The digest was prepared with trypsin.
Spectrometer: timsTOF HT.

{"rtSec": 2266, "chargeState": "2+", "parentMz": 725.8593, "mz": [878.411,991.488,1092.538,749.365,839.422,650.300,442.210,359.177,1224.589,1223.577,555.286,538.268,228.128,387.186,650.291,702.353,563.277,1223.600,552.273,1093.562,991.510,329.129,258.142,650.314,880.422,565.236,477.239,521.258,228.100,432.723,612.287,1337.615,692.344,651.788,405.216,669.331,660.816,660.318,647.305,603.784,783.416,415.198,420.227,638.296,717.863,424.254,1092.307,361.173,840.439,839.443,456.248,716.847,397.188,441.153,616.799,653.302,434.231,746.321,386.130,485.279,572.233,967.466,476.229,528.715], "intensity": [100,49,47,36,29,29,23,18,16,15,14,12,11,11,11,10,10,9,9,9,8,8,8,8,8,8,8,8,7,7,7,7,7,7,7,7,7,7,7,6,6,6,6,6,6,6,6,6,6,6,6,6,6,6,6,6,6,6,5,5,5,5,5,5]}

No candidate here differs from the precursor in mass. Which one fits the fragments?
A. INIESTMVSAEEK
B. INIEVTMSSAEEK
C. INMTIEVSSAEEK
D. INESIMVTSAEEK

C
Ion matches (b and y): 6 for A, 6 for B, 12 for C and 5 for D.

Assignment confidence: near certain, 99%
Marked peaks: 258.142 y2-H2O; 359.177 b3; 387.186 y3-H2O; 442.210 b4-H2O; 476.229 y4; 538.268 y10-NH3^2; 555.286 b5-H2O; 563.277 y5; 603.784 y11-NH3^2; 612.287 y11^2; 650.300 y6; 660.318 y12-H2O^2; 660.816 y12-H2O^2 iso1; 702.353 b6; 716.847 parent-H2O^2; 749.365 y7; 783.416 b7-H2O; 878.411 y8; 991.488 y9; 1092.538 y10; 1223.577 y11; 1224.589 y11 iso1; 1337.615 y12